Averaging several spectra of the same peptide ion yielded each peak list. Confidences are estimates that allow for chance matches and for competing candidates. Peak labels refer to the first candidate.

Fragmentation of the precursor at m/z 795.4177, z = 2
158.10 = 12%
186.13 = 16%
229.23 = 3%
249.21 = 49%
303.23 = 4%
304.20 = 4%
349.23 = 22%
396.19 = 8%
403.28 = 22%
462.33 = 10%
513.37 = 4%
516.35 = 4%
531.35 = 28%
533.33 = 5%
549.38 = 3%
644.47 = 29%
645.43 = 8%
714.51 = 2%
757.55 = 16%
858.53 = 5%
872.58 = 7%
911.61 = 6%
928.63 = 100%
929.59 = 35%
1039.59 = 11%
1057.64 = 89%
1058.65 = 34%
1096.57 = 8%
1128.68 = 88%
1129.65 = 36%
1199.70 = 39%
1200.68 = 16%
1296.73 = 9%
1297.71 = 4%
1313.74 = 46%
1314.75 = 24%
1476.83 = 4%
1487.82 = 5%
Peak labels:
403.28  y3
531.35  y4
644.47  y5
757.55  y6
928.63  y8
1057.64  y9
1128.68  y10
1199.70  y11
1313.74  y12
1476.83  y13
462.33  b4
533.33  b5
158.10  y1-NH3
513.37  y4-H2O
911.61  y8-NH3
1039.59  y9-H2O
1296.73  y12-NH3
516.35  b5-NH3
249.21  a2
929.59  y8 13C
1058.65  y9 13C
1129.65  y10 13C
1200.68  y11 13C
1297.71  y12-NH3 13C
1314.75  y12 13C
Ranking: {"IYNAAEGNLLQEVR": "secure"}
Modified residues: none
Theoretical neutral mass: 1588.8209 Da
Matched intensity: 88%
Backbone bonds with an ion: 10 of 13
Residues whose order the peaks leave open: G7-N8, E12-R14

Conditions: Derived from Zea mays. The experiment used HCD for fragmentation. Fragment tolerance: 0.5 m/z.